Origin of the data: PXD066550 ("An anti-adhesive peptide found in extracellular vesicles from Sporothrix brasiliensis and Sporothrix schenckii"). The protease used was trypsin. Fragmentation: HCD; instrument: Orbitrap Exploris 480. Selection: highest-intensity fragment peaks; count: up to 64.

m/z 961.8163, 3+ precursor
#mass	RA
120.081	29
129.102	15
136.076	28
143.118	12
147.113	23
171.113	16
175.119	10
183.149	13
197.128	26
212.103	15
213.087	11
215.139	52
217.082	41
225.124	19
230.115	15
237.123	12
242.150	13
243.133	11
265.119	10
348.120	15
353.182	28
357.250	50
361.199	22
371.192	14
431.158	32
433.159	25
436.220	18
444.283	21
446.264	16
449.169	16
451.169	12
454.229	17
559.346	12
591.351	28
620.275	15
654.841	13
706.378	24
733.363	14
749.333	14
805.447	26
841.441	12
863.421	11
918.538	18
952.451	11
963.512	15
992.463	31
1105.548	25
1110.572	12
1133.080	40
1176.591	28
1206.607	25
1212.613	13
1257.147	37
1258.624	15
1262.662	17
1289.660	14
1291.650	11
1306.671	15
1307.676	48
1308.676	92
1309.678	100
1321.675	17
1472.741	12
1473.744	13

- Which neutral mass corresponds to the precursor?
  The value is 2882.427 Da, the product of (m/z − 1.00728) and 3.

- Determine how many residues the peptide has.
  25 residues in total.

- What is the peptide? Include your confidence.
  ELQTFGNLRPC[+57.0215]SFASEQLVDFSPLK (99%)

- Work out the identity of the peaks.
  immonium F 120.081
y1-H2O 129.102
y1 147.113
a2 215.139
b2-H2O 225.124
b2 243.133
b3-H2O 353.182
y3 357.250
b3 371.192
y4 444.283
b4-H2O 454.229
y5 591.351
y6 706.378
y7 805.447
y8 918.538
y20(2+) 1133.080
y21(2+) 1206.607
y11 1262.662

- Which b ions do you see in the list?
  b2 and b3.